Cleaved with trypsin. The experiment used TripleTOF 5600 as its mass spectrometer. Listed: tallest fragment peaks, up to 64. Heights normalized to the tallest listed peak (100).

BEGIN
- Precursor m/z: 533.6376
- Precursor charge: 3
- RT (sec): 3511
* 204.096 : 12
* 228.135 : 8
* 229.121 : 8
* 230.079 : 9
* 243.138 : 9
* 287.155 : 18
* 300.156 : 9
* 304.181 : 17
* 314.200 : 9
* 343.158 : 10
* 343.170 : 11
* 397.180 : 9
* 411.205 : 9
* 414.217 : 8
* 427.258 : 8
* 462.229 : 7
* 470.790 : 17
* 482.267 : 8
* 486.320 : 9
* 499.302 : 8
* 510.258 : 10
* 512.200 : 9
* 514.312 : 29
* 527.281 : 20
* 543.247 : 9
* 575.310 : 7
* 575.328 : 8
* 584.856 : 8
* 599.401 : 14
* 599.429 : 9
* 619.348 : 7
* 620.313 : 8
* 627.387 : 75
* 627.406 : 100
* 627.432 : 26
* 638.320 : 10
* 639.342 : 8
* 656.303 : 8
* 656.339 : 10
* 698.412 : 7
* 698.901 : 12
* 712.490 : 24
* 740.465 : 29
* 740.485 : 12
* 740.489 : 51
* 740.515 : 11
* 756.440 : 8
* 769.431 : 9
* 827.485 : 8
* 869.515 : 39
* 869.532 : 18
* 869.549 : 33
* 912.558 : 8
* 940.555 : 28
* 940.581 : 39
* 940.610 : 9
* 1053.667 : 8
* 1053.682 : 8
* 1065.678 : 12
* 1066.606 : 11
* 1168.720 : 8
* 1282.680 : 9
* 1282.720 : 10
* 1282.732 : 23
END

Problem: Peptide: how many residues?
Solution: 14 amino acid residues.

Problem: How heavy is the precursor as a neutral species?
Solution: The m/z less the proton mass (1.00728), all multiplied by 3, is 1597.891 Da.

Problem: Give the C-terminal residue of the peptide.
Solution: That is alanine (A).

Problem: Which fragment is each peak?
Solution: y2+ 204.096; b2+ 304.181; b4+ 514.312; b5+ 627.406; b5++ 314.200; b6+ 740.485; b7+ 869.532; b8+ 940.555; b8++ 470.790; b9+ 1053.667; b10+ 1168.720; b10++ 584.856; b11+ 1282.720; b12++ 698.412; y3-NH3+ 300.156; y4-NH3+ 414.217; b2-NH3+ 287.155; a4+ 486.320; a5+ 599.401; a6+ 712.490; internal LDN 343.170; internal LLEA 427.258

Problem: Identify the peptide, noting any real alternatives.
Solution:
#1 FRPILLEALDNLNA [99%]

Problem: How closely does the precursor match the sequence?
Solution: m/z (calc) = 533.6349; error = +5.1 ppm.

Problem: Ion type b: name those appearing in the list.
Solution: b2, b4, b5, b6, b7, b8, b9, b10, b11 and b12.

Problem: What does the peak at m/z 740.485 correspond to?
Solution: m/z: 740.485 | Ion: b6+ | Description: the first 6 residues (FRPILL), charge 1+

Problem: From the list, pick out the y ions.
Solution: y2.